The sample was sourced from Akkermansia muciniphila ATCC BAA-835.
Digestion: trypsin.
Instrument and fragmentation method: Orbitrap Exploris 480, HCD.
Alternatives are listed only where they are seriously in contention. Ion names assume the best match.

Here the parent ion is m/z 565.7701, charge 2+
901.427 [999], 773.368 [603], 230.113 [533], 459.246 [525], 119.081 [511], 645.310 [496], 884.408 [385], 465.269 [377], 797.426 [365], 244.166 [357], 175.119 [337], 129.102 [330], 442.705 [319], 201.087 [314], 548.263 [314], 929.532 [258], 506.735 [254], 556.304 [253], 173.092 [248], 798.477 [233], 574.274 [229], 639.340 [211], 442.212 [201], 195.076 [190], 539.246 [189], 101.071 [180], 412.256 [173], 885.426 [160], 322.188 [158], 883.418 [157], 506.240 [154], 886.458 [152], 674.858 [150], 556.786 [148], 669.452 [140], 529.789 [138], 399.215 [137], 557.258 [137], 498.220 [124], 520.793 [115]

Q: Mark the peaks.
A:
175.12	y1 +R
322.19	y2 +F
459.25	y3 +H
574.27	y4 +D
645.31	y5 +A
773.37	y6 +Q
901.43	y7 +Q
230.11	b2 +TQ
883.42	y7-H2O
884.41	y7-NH3
442.71	y7-NH3++
506.24	y8-H2O++
506.74	y8-NH3++
101.07	imm(Q)

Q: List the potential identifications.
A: TQQQADHFR (prob. 0.99)

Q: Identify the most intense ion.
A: You are looking at y7 at m/z 901.427, which corresponds to the last 7 residues (QQADHFR), charge 1+.

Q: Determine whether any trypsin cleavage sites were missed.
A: No site was missed.

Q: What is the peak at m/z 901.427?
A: What appears at m/z 901.427 is y7, namely the last 7 residues (QQADHFR), charge 1+.